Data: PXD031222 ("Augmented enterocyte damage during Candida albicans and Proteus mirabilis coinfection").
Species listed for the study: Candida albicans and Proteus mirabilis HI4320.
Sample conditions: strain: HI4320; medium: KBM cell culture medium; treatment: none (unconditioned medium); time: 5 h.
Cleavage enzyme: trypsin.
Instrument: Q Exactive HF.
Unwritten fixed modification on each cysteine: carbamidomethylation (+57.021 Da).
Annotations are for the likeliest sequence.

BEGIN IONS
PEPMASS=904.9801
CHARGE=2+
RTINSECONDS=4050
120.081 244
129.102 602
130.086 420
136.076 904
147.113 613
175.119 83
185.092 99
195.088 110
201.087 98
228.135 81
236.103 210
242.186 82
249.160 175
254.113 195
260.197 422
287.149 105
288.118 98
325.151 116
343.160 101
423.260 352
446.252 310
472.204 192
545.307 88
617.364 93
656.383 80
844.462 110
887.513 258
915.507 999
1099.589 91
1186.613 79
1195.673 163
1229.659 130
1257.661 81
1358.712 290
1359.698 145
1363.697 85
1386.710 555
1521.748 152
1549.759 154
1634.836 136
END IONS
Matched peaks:
  120.081 immonium F
  129.102 y1-H2O
  130.086 y1-NH3
  136.076 immonium Y
  147.113 y1
  185.092 internal PS
  201.087 internal AE
  242.186 y2-H2O
  260.197 y2
  288.118 internal SAE
  343.160 internal SAPS
  423.260 y3
  446.252 b4
  472.204 internal PSSAE
  656.383 b6
  844.462 b8
  887.513 a9
  915.507 b9
  1099.589 b11
  1186.613 b12
  1229.659 a13
  1257.661 b13
  1358.712 a14
  1363.697 y13
  1386.710 b14
  1549.759 b15
Plausible peptides:
1. AAFRPLTSAPSSAEYLK, 0.99
Chemical formula: C82H129N21O25; Error: -0.7 ppm; Protein match: L-threonine dehydratase (ilvA, B4F1U4); Position in protein: 2-18; Species: Proteus mirabilis; Residues whose order the peaks leave open: A1-R4, P5-L6, T7-S8, P10-S11